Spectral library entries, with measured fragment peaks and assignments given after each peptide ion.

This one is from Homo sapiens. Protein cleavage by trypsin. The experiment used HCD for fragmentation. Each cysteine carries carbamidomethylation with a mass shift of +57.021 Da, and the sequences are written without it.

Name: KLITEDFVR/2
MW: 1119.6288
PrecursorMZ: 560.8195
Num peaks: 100
120.080 26 immonium F
129.102 88
130.086 9
136.075 11
143.117 5
145.097 4
147.112 14
150.988 3
155.081 4
158.092 6 y1-17
159.091 3
171.112 4
171.148 5
173.092 8
173.128 9
175.118 35 y1
183.112 4
183.148 5
185.164 12
187.143 5 int IT-28
189.032 4
197.164 18
199.180 14 int LI-28
200.138 3
201.122 14
204.133 3
211.143 5
213.159 10
214.190 3 a2
215.138 4 int IT
219.148 3
224.174 8 b2-18
225.158 7 b2-17
226.082 7
226.155 4
227.102 5
227.175 7 int LI
228.133 5
242.185 12 b2
244.091 4
244.165 4
260.196 10
272.170 4
276.167 3
288.201 12
315.074 4
327.274 4 a3
337.258 6 b3-18
340.185 4
355.268 6 b3
369.224 8
389.246 5
400.162 4
405.182 4
414.231 4
421.254 24 y3
428.160 7
458.271 3
478.273 5
482.305 8
486.291 27
516.309 5
536.282 11 y4
545.299 3
551.814 4 p-18^2
552.313 6 p-18^2 isotope
596.313 3
599.376 12
642.236 4
650.325 8
663.387 4
665.319 13 y5
666.340 5
675.340 8
712.455 4
729.270 11
731.338 7
745.354 7
748.376 3
765.356 5
766.368 64 y6
794.363 5
808.412 4
809.357 5
844.430 5
846.465 3
850.327 6
861.439 4 y7-18
876.335 5
878.438 10
879.451 100 y7
891.495 5
909.449 6
928.484 4
949.390 5
957.504 7
983.406 4
984.397 3
992.536 55 y8
1003.509 4
Probability: 0.85